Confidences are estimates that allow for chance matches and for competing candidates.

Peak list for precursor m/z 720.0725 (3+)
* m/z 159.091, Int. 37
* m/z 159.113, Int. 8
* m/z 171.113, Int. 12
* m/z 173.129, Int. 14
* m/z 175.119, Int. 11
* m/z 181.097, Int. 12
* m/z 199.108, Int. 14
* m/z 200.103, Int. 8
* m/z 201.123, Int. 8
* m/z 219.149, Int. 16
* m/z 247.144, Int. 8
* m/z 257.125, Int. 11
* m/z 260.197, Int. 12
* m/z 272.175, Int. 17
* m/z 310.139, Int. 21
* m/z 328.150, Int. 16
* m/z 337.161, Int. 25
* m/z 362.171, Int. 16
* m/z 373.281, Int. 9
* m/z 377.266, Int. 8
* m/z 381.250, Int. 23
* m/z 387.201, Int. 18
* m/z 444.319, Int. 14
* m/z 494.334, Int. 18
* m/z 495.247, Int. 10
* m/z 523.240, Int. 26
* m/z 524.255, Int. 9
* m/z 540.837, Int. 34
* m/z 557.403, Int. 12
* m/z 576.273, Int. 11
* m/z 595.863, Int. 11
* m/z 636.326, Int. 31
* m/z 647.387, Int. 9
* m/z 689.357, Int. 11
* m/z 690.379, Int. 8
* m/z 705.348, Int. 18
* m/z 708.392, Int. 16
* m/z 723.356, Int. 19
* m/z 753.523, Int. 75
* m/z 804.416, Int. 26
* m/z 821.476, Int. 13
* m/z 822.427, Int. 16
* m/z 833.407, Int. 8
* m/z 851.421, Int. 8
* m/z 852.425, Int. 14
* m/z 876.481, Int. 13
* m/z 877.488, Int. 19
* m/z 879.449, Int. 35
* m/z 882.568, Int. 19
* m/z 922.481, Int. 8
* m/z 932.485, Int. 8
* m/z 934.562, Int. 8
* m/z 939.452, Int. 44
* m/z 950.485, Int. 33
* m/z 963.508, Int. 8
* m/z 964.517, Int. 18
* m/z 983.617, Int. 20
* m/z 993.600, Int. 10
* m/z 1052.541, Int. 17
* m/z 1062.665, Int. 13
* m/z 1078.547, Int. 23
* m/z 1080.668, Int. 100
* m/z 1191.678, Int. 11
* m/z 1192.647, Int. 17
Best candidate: AQHWLSVGAQPTEPVLAILK (confidence 0.99)
Modifications: none
Molecular formula: C100H160N26O27
Share of listed intensity explained: 69%
Bond coverage: 16 of 19
Protein's organism: Frankia alni
Measured neutral mass: 2157.196 Da
Peak identities: 159.091 Imm-W; 171.113 internal-PT-CO; 173.129 internal-LS-CO; 181.097 internal-PT-H2O; 199.108 internal-PT; 200.103 b2; 201.123 internal-LS; 257.125 internal-GAQ; 260.197 y2; 310.139 internal-PTE-H2O; 328.150 internal-PTE; 337.161 b3; 373.281 y3; 377.266 y7++; 381.250 internal-PVLA; 387.201 internal-WLS; 444.319 y4; 494.334 internal-PVLAI; 495.247 a4; 523.240 b4; 540.837 y10++; 557.403 y5; 595.863 y11-H2O++; 636.326 b5; 705.348 b6-H2O; 723.356 b6; 753.523 y7; 804.416 b7-H2O; 822.427 b7; 879.449 b8; 882.568 y8; 950.485 b9; 983.617 y9; 1062.665 y10-H2O; 1078.547 b10; 1080.668 y10

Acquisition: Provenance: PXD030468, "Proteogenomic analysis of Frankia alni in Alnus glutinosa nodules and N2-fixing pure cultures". The sample originates from Frankia alni. The digesting enzyme was trypsin. The mass spectrometer used for acquisition was Q Exactive HF.